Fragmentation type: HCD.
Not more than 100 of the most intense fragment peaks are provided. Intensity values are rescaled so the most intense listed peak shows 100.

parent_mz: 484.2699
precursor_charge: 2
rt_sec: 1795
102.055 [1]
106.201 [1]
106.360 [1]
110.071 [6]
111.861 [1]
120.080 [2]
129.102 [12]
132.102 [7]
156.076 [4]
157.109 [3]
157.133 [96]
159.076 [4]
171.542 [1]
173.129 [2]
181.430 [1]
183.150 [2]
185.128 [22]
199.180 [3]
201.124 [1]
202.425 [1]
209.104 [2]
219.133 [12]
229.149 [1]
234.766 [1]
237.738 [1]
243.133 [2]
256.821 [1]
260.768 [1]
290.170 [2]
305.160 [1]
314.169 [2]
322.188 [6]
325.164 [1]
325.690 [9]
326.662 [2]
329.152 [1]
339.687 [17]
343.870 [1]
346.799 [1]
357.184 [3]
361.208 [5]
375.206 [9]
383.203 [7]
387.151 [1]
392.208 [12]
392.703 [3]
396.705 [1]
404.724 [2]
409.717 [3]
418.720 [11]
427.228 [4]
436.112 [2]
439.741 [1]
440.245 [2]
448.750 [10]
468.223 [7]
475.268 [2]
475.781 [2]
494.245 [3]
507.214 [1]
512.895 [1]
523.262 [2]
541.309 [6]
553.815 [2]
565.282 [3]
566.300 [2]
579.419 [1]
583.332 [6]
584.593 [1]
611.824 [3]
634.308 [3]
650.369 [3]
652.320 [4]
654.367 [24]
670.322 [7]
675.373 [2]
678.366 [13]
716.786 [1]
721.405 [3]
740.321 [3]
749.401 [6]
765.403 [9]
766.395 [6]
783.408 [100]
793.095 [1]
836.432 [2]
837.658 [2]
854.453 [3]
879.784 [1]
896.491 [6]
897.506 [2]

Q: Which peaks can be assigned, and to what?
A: y1 +L 132.102 | y2 +S 219.133 | y3 +A 290.170 | y4 +H 427.228 | y5 +R 583.332 | y6 +A 654.367 | y7 +E 783.408 | y7 2+ 392.208 | y8 +I 896.491 | y8 2+ 448.750 | b2 +AI 185.128 | b3 +E 314.169 | b5 +AR 541.309 | b6 +H 678.366 | b6 2+ 339.687 | b7 +A 749.401 | b7 2+ 375.206 | b8 +S 836.432 | b8 2+ 418.720 | y2-H2O 201.124 | y5-NH3 566.300 | y7-H2O 765.403 | y7-H2O 2+ 383.203 | y8-H2O 2+ 439.741 | b8-H2O 2+ 409.717 | a2 157.133 | a6 650.369 | a7 721.405 | precursor-H2O 2+ 475.268 | int AS 159.076 | int HA 209.104 | int IE 243.133 | int EAR 357.184 | int EARH 494.245 | E immonium 102.055 | H immonium 110.071

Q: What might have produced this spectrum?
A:
1) AIEARHASL	confident, 99%

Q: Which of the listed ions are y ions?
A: y1, y2, y3, y4, y5, y6, y7 and y8.

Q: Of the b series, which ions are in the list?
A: b2, b3, b5, b6, b7 and b8.

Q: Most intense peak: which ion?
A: The peak at m/z 783.408 comes from y7, that is, the last 7 residues (EARHASL), charge 1+.